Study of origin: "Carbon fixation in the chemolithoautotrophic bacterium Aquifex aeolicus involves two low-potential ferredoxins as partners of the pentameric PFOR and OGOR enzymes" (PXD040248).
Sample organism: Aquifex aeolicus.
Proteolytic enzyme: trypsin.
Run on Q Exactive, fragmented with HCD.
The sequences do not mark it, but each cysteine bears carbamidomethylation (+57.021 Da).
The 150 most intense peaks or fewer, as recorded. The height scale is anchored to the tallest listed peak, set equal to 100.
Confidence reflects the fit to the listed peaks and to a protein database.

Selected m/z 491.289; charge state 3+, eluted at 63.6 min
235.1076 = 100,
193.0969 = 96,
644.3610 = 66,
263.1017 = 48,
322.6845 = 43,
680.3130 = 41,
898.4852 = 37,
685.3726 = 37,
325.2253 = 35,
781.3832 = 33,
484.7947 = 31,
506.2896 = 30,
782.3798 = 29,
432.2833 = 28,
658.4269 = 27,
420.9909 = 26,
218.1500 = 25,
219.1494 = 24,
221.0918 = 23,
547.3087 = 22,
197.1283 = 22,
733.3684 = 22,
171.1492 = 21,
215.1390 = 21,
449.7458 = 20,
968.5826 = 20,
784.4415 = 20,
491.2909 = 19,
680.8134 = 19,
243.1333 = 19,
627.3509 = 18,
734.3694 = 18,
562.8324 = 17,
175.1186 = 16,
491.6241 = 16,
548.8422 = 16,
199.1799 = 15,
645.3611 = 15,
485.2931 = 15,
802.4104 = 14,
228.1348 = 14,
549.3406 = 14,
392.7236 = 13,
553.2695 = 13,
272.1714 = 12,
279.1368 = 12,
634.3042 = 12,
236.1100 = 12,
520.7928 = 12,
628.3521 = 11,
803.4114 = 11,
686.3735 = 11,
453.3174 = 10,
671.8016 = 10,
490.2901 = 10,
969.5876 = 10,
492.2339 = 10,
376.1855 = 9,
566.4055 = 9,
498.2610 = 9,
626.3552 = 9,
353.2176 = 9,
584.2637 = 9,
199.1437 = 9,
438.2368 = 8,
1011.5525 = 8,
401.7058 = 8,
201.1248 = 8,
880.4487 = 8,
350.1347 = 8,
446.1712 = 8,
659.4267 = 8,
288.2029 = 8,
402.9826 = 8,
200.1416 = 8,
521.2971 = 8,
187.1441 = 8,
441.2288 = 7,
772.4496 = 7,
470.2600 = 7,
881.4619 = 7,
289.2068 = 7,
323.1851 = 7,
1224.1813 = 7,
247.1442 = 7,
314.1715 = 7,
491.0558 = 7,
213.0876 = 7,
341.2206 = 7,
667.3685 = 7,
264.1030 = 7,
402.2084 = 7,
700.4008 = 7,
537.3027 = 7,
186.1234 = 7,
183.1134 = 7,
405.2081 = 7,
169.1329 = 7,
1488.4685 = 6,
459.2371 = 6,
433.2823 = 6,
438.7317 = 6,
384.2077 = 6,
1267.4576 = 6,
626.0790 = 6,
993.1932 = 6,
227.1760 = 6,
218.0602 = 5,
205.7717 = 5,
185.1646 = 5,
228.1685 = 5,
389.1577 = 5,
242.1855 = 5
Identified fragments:
218.15 y2 +AK
432.28 y4 +TI
547.31 y5 +N(deam)
644.36 y6 +P
322.68 y6(2+)
772.45 y7 +K
968.58 y9 +PV
484.79 y9(2+)
548.84 y10(2+) +K
263.10 b2 +DF
376.19 b3 +I
700.40 b6 +KPV
520.79 b9(2+) +KPN(deam)
200.14 y2-18
201.12 y2-17
626.36 y6-18
314.17 y6-17(2+)
235.11 a2
491.29 prec(3+)
325.23 int(KPV)
453.32 int(KPVK)
537.30 int(PVKPN(deam))
236.11 a2 M+1
264.10 b2 M+1
323.19 y6(2+) M+1
433.28 y4 M+1
485.29 y9(2+) M+1
491.62 prec(3+) M+1
521.30 b9(2+) M+1
549.34 y10(2+) M+1
645.36 y6 M+1
969.59 y9 M+1
Rank 1: DFIKPVKPN(deam)TIAK (very strong, 99%)
Theoretical neutral mass: 1470.8446 Da | Share of listed intensity explained: 37% | Cleavages seen: 8 of 12 | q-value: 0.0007 | Source protein: Threonine synthase (thrC1, O66864) | Location: 284-296 | Species: Aquifex aeolicus | Precursor neutral mass: 1470.845 Da